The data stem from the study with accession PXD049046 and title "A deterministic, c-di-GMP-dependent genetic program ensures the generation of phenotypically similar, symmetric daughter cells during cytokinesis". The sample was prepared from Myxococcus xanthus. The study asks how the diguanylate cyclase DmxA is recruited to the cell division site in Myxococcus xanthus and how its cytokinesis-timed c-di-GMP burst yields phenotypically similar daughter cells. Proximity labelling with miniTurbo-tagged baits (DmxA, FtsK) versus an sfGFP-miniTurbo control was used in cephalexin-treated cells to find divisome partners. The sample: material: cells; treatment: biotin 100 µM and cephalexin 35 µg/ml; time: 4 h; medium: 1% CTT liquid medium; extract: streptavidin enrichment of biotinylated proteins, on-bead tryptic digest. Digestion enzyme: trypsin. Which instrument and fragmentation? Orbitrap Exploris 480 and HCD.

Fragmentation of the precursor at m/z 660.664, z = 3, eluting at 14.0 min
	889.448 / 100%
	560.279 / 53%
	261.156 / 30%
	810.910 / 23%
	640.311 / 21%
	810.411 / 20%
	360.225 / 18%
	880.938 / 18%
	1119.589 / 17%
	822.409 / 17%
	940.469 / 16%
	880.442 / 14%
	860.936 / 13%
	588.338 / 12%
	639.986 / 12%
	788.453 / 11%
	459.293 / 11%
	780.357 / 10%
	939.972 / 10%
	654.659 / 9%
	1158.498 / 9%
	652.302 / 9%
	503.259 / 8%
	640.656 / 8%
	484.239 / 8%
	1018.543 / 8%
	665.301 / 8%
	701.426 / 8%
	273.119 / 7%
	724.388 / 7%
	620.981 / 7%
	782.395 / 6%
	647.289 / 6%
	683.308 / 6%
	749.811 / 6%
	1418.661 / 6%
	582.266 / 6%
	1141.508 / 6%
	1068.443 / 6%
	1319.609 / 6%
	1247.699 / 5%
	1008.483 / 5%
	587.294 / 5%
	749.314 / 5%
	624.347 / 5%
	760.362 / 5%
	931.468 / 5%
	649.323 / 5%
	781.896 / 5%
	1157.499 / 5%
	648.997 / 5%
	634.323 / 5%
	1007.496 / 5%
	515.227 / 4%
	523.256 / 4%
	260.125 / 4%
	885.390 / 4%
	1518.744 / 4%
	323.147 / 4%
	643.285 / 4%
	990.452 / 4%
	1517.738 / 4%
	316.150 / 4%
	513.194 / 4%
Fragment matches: 261.16 y2 +NK; 360.23 y3 +V; 459.29 y4 +V; 588.34 y5 +E; 701.43 y6 +L; 788.45 y7 +S; 1018.54 y9 +ET; 1119.59 y10 +T; 624.35 y11^2 +K; 724.39 y13^2 +EA; 781.90 y14^2 +D; 810.41 y15^2 +G; 860.94 y16^2 +T; 889.45 y17^2 +G; 939.97 y18^2 +T; 260.13 b3 +TTG; 880.44 y17-H2O^2; 880.94 y17-NH3^2; 654.66 parent-H2O^3; 782.40 y14^2 M+1; 810.91 y15^2 M+1; 940.47 y18^2 M+1
Top candidate: TTGTGDEAKTETSLEVVNK, probability 99%
Mods: none
Cleavages seen: 15 of 18
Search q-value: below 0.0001
Stretches of unproven order: E7-A8, E11-T12, N18-K19
Probably mixed in: ISDPAPATC(+57.02)GAC(+57.02)GAEGSMTK (3+), giving 316.15 b3; 484.24 b5; 523.26 y5; 652.30 y6; 780.36 y8; 1068.44 y11